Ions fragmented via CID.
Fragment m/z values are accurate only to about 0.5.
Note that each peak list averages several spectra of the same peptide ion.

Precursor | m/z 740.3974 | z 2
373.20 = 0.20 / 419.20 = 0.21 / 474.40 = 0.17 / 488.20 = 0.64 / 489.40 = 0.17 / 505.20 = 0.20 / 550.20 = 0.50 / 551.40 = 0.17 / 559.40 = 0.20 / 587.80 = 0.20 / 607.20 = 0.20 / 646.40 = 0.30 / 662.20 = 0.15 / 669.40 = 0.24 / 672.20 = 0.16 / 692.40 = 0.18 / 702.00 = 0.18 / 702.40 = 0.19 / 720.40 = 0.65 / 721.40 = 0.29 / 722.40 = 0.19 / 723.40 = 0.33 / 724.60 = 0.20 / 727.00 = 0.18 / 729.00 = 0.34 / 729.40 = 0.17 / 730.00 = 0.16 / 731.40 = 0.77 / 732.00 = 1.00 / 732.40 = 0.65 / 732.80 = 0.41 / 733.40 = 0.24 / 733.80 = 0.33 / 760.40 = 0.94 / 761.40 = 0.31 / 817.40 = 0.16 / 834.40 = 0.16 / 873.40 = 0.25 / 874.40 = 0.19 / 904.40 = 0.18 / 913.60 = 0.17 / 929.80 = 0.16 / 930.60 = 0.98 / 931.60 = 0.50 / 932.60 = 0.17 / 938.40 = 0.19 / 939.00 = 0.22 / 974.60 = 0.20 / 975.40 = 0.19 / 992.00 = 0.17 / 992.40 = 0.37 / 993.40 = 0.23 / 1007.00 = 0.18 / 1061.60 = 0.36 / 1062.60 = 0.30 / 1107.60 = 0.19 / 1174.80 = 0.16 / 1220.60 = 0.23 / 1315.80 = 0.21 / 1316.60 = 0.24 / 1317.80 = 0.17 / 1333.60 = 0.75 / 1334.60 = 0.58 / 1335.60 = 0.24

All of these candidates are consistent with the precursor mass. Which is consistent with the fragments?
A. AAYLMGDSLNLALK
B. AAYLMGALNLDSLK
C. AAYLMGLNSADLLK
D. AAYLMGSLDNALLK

Answer: C

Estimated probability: 99%
Peak assignments: {"373.20": "y3", "488.20": "y4", "559.40": "y5", "646.40": "y6", "760.40": "y7", "873.40": "y8", "930.60": "y9", "1061.60": "y10", "1174.80": "y11", "587.80": "y11++", "669.40": "y12++", "419.20": "b4", "550.20": "b5", "607.20": "b6", "720.40": "b7", "834.40": "b8", "992.40": "b10", "1107.60": "b11", "1220.60": "b12", "1333.60": "b13", "702.40": "b7-H2O", "817.40": "b8-NH3", "904.40": "b9-NH3", "1316.60": "b13-NH3", "731.40": "parent-H2O++", "489.40": "y4 M+1", "721.40": "b7 M+1", "761.40": "y7 M+1", "931.60": "y9 M+1", "993.40": "b10 M+1", "1062.60": "y10 M+1", "1334.60": "b13 M+1"}